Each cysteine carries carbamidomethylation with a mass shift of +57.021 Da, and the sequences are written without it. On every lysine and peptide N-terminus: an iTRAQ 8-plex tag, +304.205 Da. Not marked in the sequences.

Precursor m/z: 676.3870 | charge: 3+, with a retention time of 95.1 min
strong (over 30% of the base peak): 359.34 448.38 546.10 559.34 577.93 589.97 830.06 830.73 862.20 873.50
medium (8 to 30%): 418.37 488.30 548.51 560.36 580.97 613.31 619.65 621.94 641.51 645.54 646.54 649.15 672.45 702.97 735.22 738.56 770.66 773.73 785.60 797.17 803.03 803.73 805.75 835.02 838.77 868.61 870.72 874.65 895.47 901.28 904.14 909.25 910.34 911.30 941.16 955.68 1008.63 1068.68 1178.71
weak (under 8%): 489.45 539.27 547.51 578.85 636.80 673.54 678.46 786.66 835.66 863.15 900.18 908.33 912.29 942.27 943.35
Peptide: IQVIDISM[Oxidation]ILAEAIR and a sodium ion in place of a proton (+21.982 Da), position not fixed by the fragments
Conf.: fairly high
Alternatives: nothing close
Fragment assignments: 359.34 (y3), 488.30 (y4), 559.34 (y5), 672.45 (y6), 785.60 (y7), 805.75 (y14++), 418.37 (b1), 645.54 (b3), 895.47 (b5), 448.38 (b5++), 1008.63 (b6), 548.51 (b7++), 621.94 (b8++), 678.46 (b9++), 735.22 (b10++), 770.66 (b11++), 835.02 (b12++), 870.72 (b13++), 489.45 (y4 iso1), 560.36 (y5 iso1), 673.54 (y6 iso1), 786.66 (y7 iso1)

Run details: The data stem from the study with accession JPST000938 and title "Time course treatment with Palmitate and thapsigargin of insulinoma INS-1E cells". Source organism: Rattus rattus. Sample details: material: INS-1E insulinoma cells; strain: INS-1E. Digestion protease: trypsin. Instrument and fragmentation method: LTQ Orbitrap Velos, CID. Low-resolution MS/MS; allow 0.5 m/z on fragment masses.